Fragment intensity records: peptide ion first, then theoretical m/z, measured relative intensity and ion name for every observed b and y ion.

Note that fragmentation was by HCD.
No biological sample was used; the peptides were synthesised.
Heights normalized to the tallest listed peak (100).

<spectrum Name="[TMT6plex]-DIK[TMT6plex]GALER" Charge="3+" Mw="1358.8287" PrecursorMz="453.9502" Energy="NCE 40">
<data>
<pt moz="175.12" rel_int="100" annotation="y1"/>
<pt moz="304.16" rel_int="5" annotation="y2"/>
<pt moz="345.20" rel_int="42" annotation="b1"/>
<pt moz="408.27" rel_int="9" annotation="b3++"/>
<pt moz="417.25" rel_int="4" annotation="y3"/>
<pt moz="436.78" rel_int="40" annotation="b4++"/>
<pt moz="451.78" rel_int="9" annotation="y6++"/>
<pt moz="472.30" rel_int="70" annotation="b5++"/>
<pt moz="488.28" rel_int="4" annotation="y4"/>
<pt moz="508.33" rel_int="36" annotation="y7++"/>
<pt moz="528.84" rel_int="23" annotation="b6++"/>
<pt moz="545.30" rel_int="16" annotation="y5"/>
<pt moz="593.37" rel_int="24" annotation="b7++"/>
<pt moz="902.56" rel_int="4" annotation="y6"/>
</data>
</spectrum>

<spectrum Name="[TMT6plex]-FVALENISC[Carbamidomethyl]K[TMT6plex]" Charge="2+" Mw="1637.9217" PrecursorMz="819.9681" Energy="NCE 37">
<data>
<pt moz="376.28" rel_int="40" annotation="y1"/>
<pt moz="377.24" rel_int="100" annotation="b1"/>
<pt moz="476.31" rel_int="76" annotation="b2"/>
<pt moz="536.31" rel_int="33" annotation="y2"/>
<pt moz="547.34" rel_int="83" annotation="b3"/>
<pt moz="623.34" rel_int="68" annotation="y3"/>
<pt moz="660.43" rel_int="39" annotation="b4"/>
<pt moz="736.42" rel_int="19" annotation="y4"/>
<pt moz="789.47" rel_int="44" annotation="b5"/>
<pt moz="850.47" rel_int="32" annotation="y5"/>
<pt moz="903.51" rel_int="46" annotation="b6"/>
<pt moz="979.51" rel_int="28" annotation="y6"/>
<pt moz="1016.60" rel_int="18" annotation="b7"/>
<pt moz="1092.59" rel_int="22" annotation="y7"/>
<pt moz="1103.63" rel_int="8" annotation="b8"/>
<pt moz="1163.63" rel_int="30" annotation="y8"/>
<pt moz="1262.70" rel_int="19" annotation="y9"/>
</data>
</spectrum>

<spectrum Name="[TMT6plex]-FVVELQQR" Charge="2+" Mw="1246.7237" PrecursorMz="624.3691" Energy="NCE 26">
<data>
<pt moz="175.12" rel_int="51" annotation="y1"/>
<pt moz="303.18" rel_int="9" annotation="y2"/>
<pt moz="377.24" rel_int="58" annotation="b1"/>
<pt moz="476.31" rel_int="41" annotation="b2"/>
<pt moz="544.32" rel_int="75" annotation="y4"/>
<pt moz="575.38" rel_int="36" annotation="b3"/>
<pt moz="673.36" rel_int="21" annotation="y5"/>
<pt moz="704.42" rel_int="100" annotation="b4"/>
<pt moz="772.43" rel_int="45" annotation="y6"/>
<pt moz="817.50" rel_int="46" annotation="b5"/>
<pt moz="871.50" rel_int="68" annotation="y7"/>
<pt moz="945.56" rel_int="50" annotation="b6"/>
<pt moz="1073.62" rel_int="37" annotation="b7"/>
</data>
</spectrum>

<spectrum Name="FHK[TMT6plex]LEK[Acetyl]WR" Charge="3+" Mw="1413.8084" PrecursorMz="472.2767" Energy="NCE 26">
<data>
<pt moz="175.12" rel_int="11" annotation="y1"/>
<pt moz="285.13" rel_int="37" annotation="b2"/>
<pt moz="321.70" rel_int="44" annotation="b3++"/>
<pt moz="361.20" rel_int="4" annotation="y2"/>
<pt moz="378.24" rel_int="8" annotation="b4++"/>
<pt moz="387.22" rel_int="2" annotation="y5++"/>
<pt moz="442.76" rel_int="9" annotation="b5++"/>
<pt moz="527.82" rel_int="6" annotation="b6++"/>
<pt moz="531.30" rel_int="8" annotation="y3"/>
<pt moz="565.85" rel_int="100" annotation="y6++"/>
<pt moz="634.38" rel_int="9" annotation="y7++"/>
<pt moz="660.35" rel_int="12" annotation="y4"/>
<pt moz="773.43" rel_int="18" annotation="y5"/>
</data>
</spectrum>